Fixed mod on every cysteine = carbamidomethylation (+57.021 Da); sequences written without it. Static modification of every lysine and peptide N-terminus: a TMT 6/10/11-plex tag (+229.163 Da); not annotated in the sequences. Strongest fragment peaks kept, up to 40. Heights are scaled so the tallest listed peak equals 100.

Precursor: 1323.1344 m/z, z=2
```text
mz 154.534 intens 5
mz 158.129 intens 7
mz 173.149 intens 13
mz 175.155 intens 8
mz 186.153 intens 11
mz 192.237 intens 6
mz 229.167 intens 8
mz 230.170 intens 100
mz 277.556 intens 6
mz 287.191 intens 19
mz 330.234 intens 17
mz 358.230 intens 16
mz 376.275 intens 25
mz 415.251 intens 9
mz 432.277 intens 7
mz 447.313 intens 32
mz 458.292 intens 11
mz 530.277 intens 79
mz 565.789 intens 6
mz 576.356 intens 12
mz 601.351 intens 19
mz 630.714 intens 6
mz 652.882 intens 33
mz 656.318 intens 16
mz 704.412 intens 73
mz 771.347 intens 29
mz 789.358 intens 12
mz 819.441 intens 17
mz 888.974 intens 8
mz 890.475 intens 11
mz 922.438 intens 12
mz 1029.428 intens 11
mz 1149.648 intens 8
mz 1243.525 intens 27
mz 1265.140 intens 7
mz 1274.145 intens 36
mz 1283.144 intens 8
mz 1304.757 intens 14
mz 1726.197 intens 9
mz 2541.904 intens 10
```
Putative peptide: GAGDGS(ph)DEEVDGKADGAEAK
Confidence: very high, 99%
PTMs: phosphorylation on S6
Molecular formula: C97[13C]12H177N25[15N]3O45P
Precursor mass error: +2.6 ppm
Intensity explained: 76%
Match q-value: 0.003
Measured neutral mass: 2644.254 Da
Ions assigned: 230.170 -> tag ion; 530.277 -> b(4); 704.412 -> y(5); 1274.145 -> prec-H3PO4 2+; 447.313 -> y(2); 771.347 -> b(7)-H3PO4; 1243.525 -> b(11)-H3PO4; 376.275 -> y(1); 601.351 -> internal DGKA; 287.191 -> b(1); 819.441 -> y(6); 330.234 -> a(2); 656.318 -> b(6)-H3PO4; 358.230 -> b(2); 1304.757 -> y(9); 576.356 -> y(3); 922.438 -> b(15)-H3PO4 2+; 890.475 -> y(7); 1029.428 -> b(9)-H3PO4; 415.251 -> b(3); 888.974 -> y(13) 2+

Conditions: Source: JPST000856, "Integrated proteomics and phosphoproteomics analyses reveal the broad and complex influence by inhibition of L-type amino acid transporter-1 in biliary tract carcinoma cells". Sample: Homo sapiens. Sample conditions: strain: HuCCT1; material: biliary tract cancer cells; extract: IMAC phosphopeptide enrichment. The proteins were cleaved with trypsin. Measurements were performed with Q Exactive as the instrument.